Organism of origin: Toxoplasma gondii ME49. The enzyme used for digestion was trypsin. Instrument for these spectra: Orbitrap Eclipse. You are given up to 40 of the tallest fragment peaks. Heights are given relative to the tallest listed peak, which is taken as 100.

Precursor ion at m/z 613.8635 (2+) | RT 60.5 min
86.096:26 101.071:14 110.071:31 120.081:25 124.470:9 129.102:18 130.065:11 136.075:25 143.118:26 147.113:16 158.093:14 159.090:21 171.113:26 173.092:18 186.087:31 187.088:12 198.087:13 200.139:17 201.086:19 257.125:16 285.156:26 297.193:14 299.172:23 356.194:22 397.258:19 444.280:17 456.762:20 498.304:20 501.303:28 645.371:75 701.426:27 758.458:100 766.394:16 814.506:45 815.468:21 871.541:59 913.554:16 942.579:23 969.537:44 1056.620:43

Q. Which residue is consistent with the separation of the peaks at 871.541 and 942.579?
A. Observed 71.038, residue mass 71.037, matched to alanine (A).

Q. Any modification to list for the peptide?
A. No, nothing to report.

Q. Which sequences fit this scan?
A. VANALLFTHLK, 90%

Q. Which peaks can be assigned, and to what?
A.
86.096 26 imm L/I
101.071 14 ?
110.071 31 imm H
120.081 25 imm F
124.470 9 ?
129.102 18 y1-H2O
130.065 11 ?
136.075 25 ?
143.118 26 a2
147.113 16 y1
158.093 14 internal-AN-CO
159.090 21 ?
171.113 26 b2
173.092 18 ?
186.087 31 internal-AN
187.088 12 ?
198.087 13 ?
200.139 17 ?
201.086 19 ?
257.125 16 internal-ANA
285.156 26 b3
297.193 14 ?
299.172 23 internal-NAL
356.194 22 b4
397.258 19 y3
444.280 17 ?
456.762 20 ?
498.304 20 y4
501.303 28 ?
645.371 75 y5
701.426 27 ?
758.458 100 y6
766.394 16 ?
814.506 45 ?
815.468 21 ?
871.541 59 y7
913.554 16 ?
942.579 23 y8
969.537 44 ?
1056.620 43 y9

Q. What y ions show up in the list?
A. y1, y3, y4, y5, y6, y7, y8 and y9.

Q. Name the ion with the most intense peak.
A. Ion y6 is the peak at m/z 758.458: the last 6 residues (LFTHLK), charge 1+.